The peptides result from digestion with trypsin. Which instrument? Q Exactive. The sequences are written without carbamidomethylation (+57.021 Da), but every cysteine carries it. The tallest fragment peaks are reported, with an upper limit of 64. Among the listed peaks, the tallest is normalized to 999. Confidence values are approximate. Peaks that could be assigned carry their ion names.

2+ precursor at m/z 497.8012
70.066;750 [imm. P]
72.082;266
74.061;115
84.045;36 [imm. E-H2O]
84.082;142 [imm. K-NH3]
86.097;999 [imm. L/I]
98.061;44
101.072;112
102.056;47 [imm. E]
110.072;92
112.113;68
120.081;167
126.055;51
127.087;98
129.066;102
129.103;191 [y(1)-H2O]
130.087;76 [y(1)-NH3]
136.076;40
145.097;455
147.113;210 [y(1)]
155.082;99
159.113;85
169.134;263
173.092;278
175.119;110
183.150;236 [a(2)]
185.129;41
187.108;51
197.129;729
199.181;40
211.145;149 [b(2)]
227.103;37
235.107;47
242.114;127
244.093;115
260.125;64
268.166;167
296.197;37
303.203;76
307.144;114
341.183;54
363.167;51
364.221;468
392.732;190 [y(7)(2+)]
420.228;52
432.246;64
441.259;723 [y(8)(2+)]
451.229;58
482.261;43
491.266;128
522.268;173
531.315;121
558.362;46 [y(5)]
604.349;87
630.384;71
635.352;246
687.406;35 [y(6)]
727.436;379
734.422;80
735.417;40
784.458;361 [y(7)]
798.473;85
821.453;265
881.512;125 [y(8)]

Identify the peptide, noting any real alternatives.
IPPEIANLK (confidence 99%)
Probably co-isolated: TASVLAFER (2+, m/z 497.27): b(2) 173.092, y(1) 175.119, b(3) 260.125, y(3) 451.229, y(4) 522.268, y(5) 635.352, y(6) 734.422, y(7) 821.453